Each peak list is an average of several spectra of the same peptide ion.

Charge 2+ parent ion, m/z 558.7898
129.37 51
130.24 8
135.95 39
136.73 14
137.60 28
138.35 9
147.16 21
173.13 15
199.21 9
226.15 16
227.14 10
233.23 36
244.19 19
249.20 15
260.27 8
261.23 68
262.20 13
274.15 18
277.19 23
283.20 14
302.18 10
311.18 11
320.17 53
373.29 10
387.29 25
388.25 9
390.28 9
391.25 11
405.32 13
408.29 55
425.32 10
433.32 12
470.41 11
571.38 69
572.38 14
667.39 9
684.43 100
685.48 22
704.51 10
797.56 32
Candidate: GDFIIYFNK
ID confidence: 99%
Chemical formula: C55H77N11O14; Calculated mass: 1115.5651 Da; Cleavages seen: 7 of 8; Residues whose order the peaks leave open: G1-D2
Fragment ions:
- 147.16: y1
- 261.23: y2
- 408.29: y3
- 571.38: y4
- 684.43: y5
- 797.56: y6
- 173.13: b2
- 320.17: b3
- 433.32: b4
- 244.19: y2-NH3
- 390.28: y3-H2O
- 391.25: y3-NH3
- 667.39: y5-NH3
- 302.18: b3-H2O
- 405.32: a4
- 135.95: Imm-Y
- 572.38: y4 M+1
- 685.48: y5 M+1

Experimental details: Sample source (organism): Zea mays. Precursors were fragmented using HCD. The fragment scans are low resolution (about ±0.5 m/z).